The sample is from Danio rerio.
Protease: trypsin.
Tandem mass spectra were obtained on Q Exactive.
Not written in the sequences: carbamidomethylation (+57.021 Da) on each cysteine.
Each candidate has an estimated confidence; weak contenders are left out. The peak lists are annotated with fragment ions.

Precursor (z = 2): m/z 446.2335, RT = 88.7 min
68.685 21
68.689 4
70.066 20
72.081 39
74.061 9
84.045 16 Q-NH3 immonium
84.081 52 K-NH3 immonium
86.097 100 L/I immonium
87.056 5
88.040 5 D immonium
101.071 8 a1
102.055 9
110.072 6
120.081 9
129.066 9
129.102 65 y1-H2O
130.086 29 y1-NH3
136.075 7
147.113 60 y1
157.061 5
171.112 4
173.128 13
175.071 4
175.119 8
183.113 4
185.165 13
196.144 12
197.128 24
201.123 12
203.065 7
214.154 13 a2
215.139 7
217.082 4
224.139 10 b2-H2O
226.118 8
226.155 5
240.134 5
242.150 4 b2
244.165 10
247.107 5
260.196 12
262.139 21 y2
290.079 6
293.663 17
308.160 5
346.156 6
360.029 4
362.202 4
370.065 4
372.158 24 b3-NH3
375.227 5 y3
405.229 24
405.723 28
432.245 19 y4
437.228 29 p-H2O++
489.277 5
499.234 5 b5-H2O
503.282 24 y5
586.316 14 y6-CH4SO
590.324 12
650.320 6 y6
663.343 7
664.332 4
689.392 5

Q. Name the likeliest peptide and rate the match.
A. QLM(ox)AGLDK
Posterior probability: 0.99